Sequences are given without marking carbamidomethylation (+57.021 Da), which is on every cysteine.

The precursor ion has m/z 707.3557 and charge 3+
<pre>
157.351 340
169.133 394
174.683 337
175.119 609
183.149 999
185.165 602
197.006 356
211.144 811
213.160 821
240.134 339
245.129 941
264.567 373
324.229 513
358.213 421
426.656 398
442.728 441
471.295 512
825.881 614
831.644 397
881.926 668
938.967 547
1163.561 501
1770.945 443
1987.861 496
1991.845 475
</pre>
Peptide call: FPLITQQELEQHEQSHR 90%
PTMs: none
Chemical formula: C92H142N28O30
Error: +0.3 ppm
Bonds covered: 5 of 16
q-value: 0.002
Observed mass: 2119.045 Da
Stretches of unproven order: F1-P2, T5-E8, L9-H16
Fragment annotation:
mz,ion
175.119,y1
1163.561,y9
881.926,y14²⁺
245.129,b2
358.213,b3
471.295,b4
324.229,int PLI

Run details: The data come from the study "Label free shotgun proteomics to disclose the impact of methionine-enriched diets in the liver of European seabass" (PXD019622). The material is from Dicentrarchus labrax. Sample details: material: liver; time: 85 days of feeding. Enzymatic digestion was performed using trypsin. Analysis was carried out on Q Exactive.